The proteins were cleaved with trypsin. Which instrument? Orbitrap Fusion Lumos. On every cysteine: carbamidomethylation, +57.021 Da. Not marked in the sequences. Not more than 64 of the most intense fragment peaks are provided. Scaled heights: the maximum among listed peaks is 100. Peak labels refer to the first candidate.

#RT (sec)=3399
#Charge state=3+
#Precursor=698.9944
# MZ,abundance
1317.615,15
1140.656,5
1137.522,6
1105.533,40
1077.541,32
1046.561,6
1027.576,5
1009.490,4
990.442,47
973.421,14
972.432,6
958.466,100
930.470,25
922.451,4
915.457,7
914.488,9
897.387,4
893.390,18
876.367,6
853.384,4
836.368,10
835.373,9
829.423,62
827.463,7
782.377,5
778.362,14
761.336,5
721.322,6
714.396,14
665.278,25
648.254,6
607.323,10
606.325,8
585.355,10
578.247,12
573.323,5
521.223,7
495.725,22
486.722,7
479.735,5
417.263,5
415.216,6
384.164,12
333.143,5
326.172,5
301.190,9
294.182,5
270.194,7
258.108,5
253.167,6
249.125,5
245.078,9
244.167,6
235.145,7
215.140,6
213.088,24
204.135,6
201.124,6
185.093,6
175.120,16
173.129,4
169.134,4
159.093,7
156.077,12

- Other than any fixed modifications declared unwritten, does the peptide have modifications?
  Nope.

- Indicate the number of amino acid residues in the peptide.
  The peptide has 18 residues.

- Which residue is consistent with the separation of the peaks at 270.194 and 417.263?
  The difference is 147.069, which corresponds to phenylalanine (F), residue mass 147.068.

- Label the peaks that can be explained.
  {"y1": 156.08, "LS-CO internal": 173.13, "PD-CO internal": 185.09, "LS internal": 201.12, "PD internal": 213.09, "ED internal": 245.08, "b2-NH3": 253.17, "b2": 270.19, "PDL internal": 326.17, "y6^2": 333.14, "y3": 384.16, "b7^2": 415.22, "b3": 417.26, "b8^2": 479.74, "y9-H2O^2": 486.72, "y9^2": 495.73, "y4": 521.22, "y5": 578.25, "b5": 585.36, "y6-NH3": 648.25, "y6": 665.28, "b6": 714.40, "y7-NH3": 761.34, "y7": 778.36, "b7": 829.42, "y8-NH3": 876.37, "y8": 893.39, "a8": 930.47, "b8": 958.47, "y9-H2O": 972.43, "y9-NH3": 973.42, "y9": 990.44, "a9": 1077.54, "b9": 1105.53, "y10": 1137.52, "b11": 1317.62}

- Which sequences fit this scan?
  LRFPAEDEFPDLSGHNNH
Confidence: confident

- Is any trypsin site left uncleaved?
  Cleavage did not occur after R2; the total is 1.

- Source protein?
  Creatine kinase B-type (CKB, A0A6J2B855), residues 12 to 29.

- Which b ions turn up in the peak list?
  b2, b3, b5, b6, b7, b8, b9 and b11.